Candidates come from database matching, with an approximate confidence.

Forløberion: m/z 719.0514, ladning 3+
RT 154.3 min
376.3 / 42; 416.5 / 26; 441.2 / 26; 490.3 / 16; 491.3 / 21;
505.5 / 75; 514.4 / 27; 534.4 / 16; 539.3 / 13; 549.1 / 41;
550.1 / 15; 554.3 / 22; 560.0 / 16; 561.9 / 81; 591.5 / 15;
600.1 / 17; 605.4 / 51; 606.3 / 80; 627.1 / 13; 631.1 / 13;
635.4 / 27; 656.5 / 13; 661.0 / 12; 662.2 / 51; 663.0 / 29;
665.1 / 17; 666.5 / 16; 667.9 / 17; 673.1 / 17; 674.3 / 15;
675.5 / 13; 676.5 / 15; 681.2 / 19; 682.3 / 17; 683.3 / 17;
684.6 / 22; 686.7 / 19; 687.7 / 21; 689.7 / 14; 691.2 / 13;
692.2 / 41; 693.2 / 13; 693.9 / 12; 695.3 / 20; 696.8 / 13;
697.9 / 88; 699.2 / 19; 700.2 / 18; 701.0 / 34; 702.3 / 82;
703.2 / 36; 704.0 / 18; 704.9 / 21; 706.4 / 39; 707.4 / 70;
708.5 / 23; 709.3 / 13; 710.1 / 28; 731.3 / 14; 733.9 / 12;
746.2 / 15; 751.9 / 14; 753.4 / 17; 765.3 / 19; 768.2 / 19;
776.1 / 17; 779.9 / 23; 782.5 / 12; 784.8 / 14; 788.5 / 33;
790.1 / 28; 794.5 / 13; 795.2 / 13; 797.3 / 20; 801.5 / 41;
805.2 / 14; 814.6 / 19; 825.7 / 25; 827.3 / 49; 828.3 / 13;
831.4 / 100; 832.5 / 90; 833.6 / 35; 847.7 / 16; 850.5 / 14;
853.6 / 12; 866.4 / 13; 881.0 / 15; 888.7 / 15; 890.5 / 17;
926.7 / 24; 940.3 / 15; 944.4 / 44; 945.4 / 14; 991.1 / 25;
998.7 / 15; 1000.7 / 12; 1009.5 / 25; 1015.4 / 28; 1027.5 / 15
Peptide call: [+229.1629]-FYSAEISLALNYLHER
Confidence in the match: almost certain, 99%
Chemical formula: C97[13C]4H152N23[15N]O28; Intensity explained: 21%; Backbone bonds with an ion: 9 of 15; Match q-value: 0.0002; Source protein: Protein kinase C iota type (PRKCI, P41743); Protein's organism: Homo sapiens; Observed mass: 2154.132 Da; Residues the ladder does not order: F1-E5, N11-Y12, H14-E15
Explained peaks: {"441.2": "y3", "554.3": "y4", "831.4": "y6", "944.4": "y7", "1015.4": "y8", "827.3": "b5", "940.3": "b6", "1027.5": "b7", "606.3": "b9^2", "801.5": "b12^2", "991.1": "b15^2", "561.9": "b8-18^2", "828.3": "b5 iso1", "945.4": "y7 iso1"}

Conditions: Sample from Homo sapiens. Sample conditions: material: cells; health: high grade serous ovarian cancer; extract: acetyl-lysine peptide enrichment (acetylome); multiplexed conditions: cell line pairs (platinum-sensitive and resistant), carboplatin 8 h, 24 h or vehicle, plus bridge channel. Digestion of the proteins employed trypsin. The spectra come from Orbitrap Fusion, and fragmentation was by CID. The fragment scans are low resolution (about ±0.5 m/z).